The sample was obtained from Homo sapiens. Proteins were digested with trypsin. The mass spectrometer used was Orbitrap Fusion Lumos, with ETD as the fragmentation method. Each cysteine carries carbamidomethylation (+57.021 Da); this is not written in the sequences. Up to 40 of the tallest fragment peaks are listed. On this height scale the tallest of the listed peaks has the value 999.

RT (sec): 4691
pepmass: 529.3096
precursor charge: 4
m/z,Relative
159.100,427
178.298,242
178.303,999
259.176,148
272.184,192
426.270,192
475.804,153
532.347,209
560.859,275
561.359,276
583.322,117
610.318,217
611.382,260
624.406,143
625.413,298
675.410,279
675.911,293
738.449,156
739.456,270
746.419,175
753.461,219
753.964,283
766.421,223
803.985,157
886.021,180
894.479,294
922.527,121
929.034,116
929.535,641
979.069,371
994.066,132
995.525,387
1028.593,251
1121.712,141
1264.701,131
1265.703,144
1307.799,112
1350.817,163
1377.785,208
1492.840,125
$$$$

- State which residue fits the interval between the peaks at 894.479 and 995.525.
  For a gap of 101.046, the match is threonine (T), with residue mass 101.048.

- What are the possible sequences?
  1. LQSYTRQTGIVLNRPVLR [0.99]

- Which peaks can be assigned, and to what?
  * 159.100 = z1
* 259.176 = c2
* 272.184 = z2
* 426.270 = z7^2
* 475.804 = z8^2
* 532.347 = z9^2
* 560.859 = z10^2
* 561.359 = z10^2 M+1
* 583.322 = c10^2
* 610.318 = c5
* 611.382 = z11^2
* 624.406 = z5
* 625.413 = z5+H
* 675.410 = z12^2
* 675.911 = z12^2 M+1
* 738.449 = z6
* 739.456 = z6+H
* 746.419 = c13^2
* 753.461 = z13^2
* 753.964 = z13^2 M+1
* 766.421 = c6
* 803.985 = z14^2
* 894.479 = c7
* 922.527 = c16^2
* 929.034 = z16^2
* 979.069 = c17^2
* 995.525 = c8
* 1121.712 = z10+H
* 1264.701 = c11
* 1265.703 = c11 M+1
* 1350.817 = z12+H
* 1377.785 = c12

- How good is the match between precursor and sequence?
  With a calculated m/z of 529.3103, the error comes to -1.3 ppm.

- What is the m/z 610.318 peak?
  m/z 610.318: c5, the first 5 residues (LQSYT), charge 1+.

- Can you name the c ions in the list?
  c2, c5, c6, c7, c8, c10, c11, c12, c13, c16 and c17.